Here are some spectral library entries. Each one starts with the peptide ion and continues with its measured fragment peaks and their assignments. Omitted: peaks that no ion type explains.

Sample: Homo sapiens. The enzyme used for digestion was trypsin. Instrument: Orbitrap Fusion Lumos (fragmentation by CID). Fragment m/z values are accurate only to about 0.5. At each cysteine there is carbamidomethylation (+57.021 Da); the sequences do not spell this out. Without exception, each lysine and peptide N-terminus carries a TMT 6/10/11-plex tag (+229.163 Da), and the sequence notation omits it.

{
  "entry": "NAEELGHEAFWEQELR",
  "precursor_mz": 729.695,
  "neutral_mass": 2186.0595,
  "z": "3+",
  "moz": [288.3, 491.1, 504.4, 544.4, 545.4, 555.6, 591.2, 664.7, 673.3, 674.4, 675.4, 757.8, 786.5, 787.5, 843.6, 844.5, 860.6, 861.5, 950.4, 1007.6, 1008.6, 1078.6, 1207.7],
  "ab": [9, 49, 5, 7, 17, 95, 100, 37, 39, 26, 6, 10, 14, 6, 40, 23, 32, 20, 4, 37, 29, 32, 14],
  "annotation": ["y2", "b7^2", "y7^2", "b3", "y4", "b8^2", "b9^2", "b10^2", "y10^2 or b4", "y5", "y5 isotope", "y12^2 or b11^2", "b5", "b5 isotope", "b6", "b6 isotope", "y6", "y6 isotope", "b14^2", "y7", "y7 isotope", "y8", "y9"]
}
Match confidence: confident, 99%

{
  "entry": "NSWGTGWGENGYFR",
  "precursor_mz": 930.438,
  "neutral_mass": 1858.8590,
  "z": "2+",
  "moz": [316.2, 344.3, 403.3, 431.3, 542.3, 589.4, 599.4, 617.4, 639.3, 656.4, 674.5, 747.5, 775.5, 785.5, 814.5, 832.5, 842.5, 921.8, 990.6, 1018.6, 1028.5, 1075.6, 1085.6, 1168.6, 1186.7, 1204.7, 1243.6, 1244.7, 1318.7, 1375.7, 1429.7, 1510.7, 1516.7, 1517.6, 1538.7, 1657.8, 1685.8],
  "ab": [6, 21, 14, 31, 10, 20, 7, 28, 14, 66, 20, 16, 29, 8, 6, 27, 38, 83, 20, 42, 19, 17, 47, 6, 33, 68, 100, 7, 20, 15, 52, 6, 53, 7, 24, 6, 30],
  "annotation": ["a1", "b1", "a2", "b2", "y4", "a3", "b3-H2O", "b3", "y5-NH3", "y5", "b4", "a5", "b5", "y6", "b6-H2O", "b6", "y7", "precursor-H2O^2", "a7", "b7", "y8", "b8", "y9", "y10-H2O", "y10", "b9", "y11", "y11 isotope", "b10", "b11", "y12", "a12", "y13", "y13 isotope", "b12", "a13", "b13"]
}
Match confidence: confident, 99%

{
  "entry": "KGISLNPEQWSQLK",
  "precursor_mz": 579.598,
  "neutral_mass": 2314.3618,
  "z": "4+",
  "moz": [376.3, 377.3, 445.9, 489.4, 490.4, 536.5, 617.5, 649.5, 704.6, 713.6, 806.7, 850.2, 890.7, 914.1],
  "ab": [78, 9, 13, 53, 8, 30, 25, 23, 14, 100, 30, 14, 3, 12],
  "annotation": ["y1", "y1 isotope", "y5^2", "y2", "y2 isotope", "b6^2", "y3", "b8^2", "y4", "b9^2", "b10^2", "b11^2", "y5", "b12^2"]
}
Match confidence: confident, 99%

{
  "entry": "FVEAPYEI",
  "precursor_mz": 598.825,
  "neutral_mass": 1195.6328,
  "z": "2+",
  "moz": [243.1, 261.1, 407.3, 476.4, 503.3, 521.3, 589.9, 592.4, 605.4, 658.5, 676.5, 773.5, 936.6, 1065.6],
  "ab": [4, 4, 3, 4, 3, 41, 31, 6, 8, 3, 100, 3, 24, 21],
  "annotation": ["y2-H2O", "y2", "y3-NH3", "b2", "y4-H2O", "y4", "precursor-H2O^2", "y5", "b3", "b4-H2O", "b4", "b5", "b6", "b7"]
}
Match confidence: confident, 99%

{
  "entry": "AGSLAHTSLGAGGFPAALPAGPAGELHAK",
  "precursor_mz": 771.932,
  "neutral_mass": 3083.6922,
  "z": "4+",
  "moz": [376.3, 383.9, 434.4, 447.4, 534.5, 555.0, 563.0, 584.5, 598.6, 627.1, 629.5, 639.1, 655.6, 719.9, 729.3, 815.4, 848.8, 888.9, 905.3, 917.1, 945.5, 981.4, 1051.7, 1052.6, 1108.7, 1276.8, 1277.8, 1456.8],
  "ab": [3, 2, 4, 3, 4, 3, 15, 4, 17, 10, 4, 38, 26, 3, 77, 100, 9, 8, 13, 4, 7, 5, 3, 2, 2, 10, 6, 2],
  "annotation": ["y1", "b6^2", "b7^2", "y2", "b9^2", "y9^2", "b10^2", "y3", "b11^2", "b12^2", "b5", "y11^2", "b13^2", "b14-H2O^2", "b14^2", "y15^2", "b17^2", "y16^2", "b18^2", "y17^2", "y18^2", "y19^2", "y8", "y8 isotope", "y9", "y11", "y11 isotope", "b14"]
}
Match confidence: confident, 99%

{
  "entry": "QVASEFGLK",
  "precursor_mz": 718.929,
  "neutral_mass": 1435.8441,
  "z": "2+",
  "moz": [330.3, 358.3, 376.3, 429.3, 457.3, 489.5, 500.4, 528.4, 546.4, 597.4, 615.4, 675.6, 693.5, 710.2, 726.5, 744.5, 804.6, 822.6, 863.6, 891.6, 909.6, 948.6, 980.7, 981.6, 1033.7, 1061.7, 1079.7, 1080.7],
  "ab": [19, 71, 46, 14, 60, 12, 5, 51, 42, 5, 25, 5, 76, 70, 9, 54, 6, 19, 7, 33, 77, 30, 100, 6, 7, 41, 92, 4],
  "annotation": ["a1", "b1", "y1", "a2", "b2", "y2", "a3", "b3", "y3", "b4-H2O", "b4", "y4-H2O", "y4", "precursor-H2O^2", "b5-H2O", "b5", "y5-H2O", "y5", "a6", "b6", "y6", "b7", "y7", "y7 isotope", "a8", "b8", "y8", "y8 isotope"]
}
Match confidence: confident, 99%